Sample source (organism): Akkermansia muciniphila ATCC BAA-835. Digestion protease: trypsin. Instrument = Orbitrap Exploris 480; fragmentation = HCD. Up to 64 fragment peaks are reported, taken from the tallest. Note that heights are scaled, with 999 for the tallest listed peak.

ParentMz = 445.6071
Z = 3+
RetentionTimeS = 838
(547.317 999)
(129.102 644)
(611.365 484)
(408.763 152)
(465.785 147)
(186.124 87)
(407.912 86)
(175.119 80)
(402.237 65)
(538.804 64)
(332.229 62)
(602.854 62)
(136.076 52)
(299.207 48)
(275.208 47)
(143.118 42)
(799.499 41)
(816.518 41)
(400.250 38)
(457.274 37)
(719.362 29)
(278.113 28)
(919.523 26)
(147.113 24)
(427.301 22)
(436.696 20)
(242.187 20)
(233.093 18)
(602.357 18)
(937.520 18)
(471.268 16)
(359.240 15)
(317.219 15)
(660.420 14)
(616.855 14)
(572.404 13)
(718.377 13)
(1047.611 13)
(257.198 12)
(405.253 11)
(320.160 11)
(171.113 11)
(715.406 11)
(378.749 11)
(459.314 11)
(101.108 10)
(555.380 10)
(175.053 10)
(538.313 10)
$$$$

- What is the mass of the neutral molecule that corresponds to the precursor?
  The expression (m/z − 1.00728) × 3 evaluates to 1333.799 Da.

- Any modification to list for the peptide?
  Negative.

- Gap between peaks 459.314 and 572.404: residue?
  They sit 113.090 apart, and that matches leucine or isoleucine (L/I) (residue mass 113.084).

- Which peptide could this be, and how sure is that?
  IKYNPFLKRR
Probability correct: 0.99
Other possibilities: none

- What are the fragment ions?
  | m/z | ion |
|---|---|
| 175.119 | y1 |
| 459.314 | y3 |
| 572.404 | y4 |
| 816.518 | y6 |
| 408.763 | y6^2+ |
| 465.785 | y7^2+ |
| 547.317 | y8^2+ |
| 611.365 | y9^2+ |
| 407.912 | y9^3+ |
| 242.187 | b2 |
| 405.253 | b3 |
| 799.499 | y6-NH3 |
| 400.250 | y6-NH3^2+ |
| 457.274 | y7-NH3^2+ |
| 538.804 | y8-NH3^2+ |
| 602.854 | y9-NH3^2+ |
| 278.113 | YN internal |
| 101.108 | K immonium |
| 136.076 | Y immonium |